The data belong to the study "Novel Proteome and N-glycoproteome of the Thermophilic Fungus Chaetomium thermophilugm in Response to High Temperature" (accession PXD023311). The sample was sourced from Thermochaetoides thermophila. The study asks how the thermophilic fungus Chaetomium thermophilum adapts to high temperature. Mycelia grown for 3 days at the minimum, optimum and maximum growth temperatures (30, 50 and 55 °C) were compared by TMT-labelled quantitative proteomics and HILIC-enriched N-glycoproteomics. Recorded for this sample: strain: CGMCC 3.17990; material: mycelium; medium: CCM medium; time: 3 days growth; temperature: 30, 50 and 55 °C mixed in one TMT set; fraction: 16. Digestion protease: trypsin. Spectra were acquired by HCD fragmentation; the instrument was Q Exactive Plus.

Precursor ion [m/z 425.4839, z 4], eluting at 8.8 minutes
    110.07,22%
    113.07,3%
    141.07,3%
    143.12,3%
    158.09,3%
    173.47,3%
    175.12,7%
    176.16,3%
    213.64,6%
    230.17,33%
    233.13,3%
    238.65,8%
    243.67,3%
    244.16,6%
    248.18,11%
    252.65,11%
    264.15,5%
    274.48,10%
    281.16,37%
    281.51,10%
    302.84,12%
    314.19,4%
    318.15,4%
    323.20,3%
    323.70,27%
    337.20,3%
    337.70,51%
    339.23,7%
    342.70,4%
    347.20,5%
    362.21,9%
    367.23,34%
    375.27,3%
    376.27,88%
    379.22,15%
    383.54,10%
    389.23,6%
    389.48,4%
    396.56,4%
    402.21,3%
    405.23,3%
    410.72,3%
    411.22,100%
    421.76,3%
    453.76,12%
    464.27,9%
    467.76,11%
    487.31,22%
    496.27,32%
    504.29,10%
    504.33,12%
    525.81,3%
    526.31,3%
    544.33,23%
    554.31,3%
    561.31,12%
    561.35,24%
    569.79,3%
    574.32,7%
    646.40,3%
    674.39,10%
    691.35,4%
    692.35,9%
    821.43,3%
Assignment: [TMT6plex]-HHGIM[Oxidation]IGM[Oxidation]GQK[TMT6plex]
Probability correct: 0.99
Formula: C67[13C]8H125N19[15N]2O19S2
Monoisotopic mass: 1697.9111 Da
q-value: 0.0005
Order taken from the database: none
Fragment annotation:
    110.07,22% = imm(H)
    113.07,3% = ?
    141.07,3% = ?
    143.12,3% = ?
    158.09,3% = ?
    173.47,3% = ?
    175.12,7% = ?
    176.16,3% = ?
    213.64,6% = ?
    230.17,33% = intact tag
    233.13,3% = ?
    238.65,8% = ?
    243.67,3% = ?
    244.16,6% = y2-17^2
    248.18,11% = ?
    252.65,11% = b2^2
    264.15,5% = ?
    274.48,10% = b5^3
    281.16,37% = b3^2
    281.51,10% = ?
    302.84,12% = ?
    314.19,4% = ?
    318.15,4% = int. GIM[Oxidation]
    323.20,3% = ?
    323.70,27% = ?
    337.20,3% = ?
    337.70,51% = b4^2
    339.23,7% = a1
    342.70,4% = ?
    347.20,5% = ?
    362.21,9% = ?
    367.23,34% = b1
    375.27,3% = ?
    376.27,88% = y1
    379.22,15% = ?
    383.54,10% = ?
    389.23,6% = ?
    389.48,4% = ?
    396.56,4% = ?
    402.21,3% = b5-18^2
    405.23,3% = ?
    410.72,3% = ?
    411.22,100% = b5^2
    421.76,3% = ?
    453.76,12% = ?
    464.27,9% = ?
    467.76,11% = b6^2
    487.31,22% = y2-17
    496.27,32% = b7^2
    504.29,10% = b2
    504.33,12% = y2
    525.81,3% = ?
    526.31,3% = ?
    544.33,23% = y3-17
    554.31,3% = ?
    561.31,12% = b3
    561.35,24% = y3
    569.79,3% = b8^2
    574.32,7% = ?
    646.40,3% = a4
    674.39,10% = b4
    691.35,4% = ?
    692.35,9% = ?
    821.43,3% = b5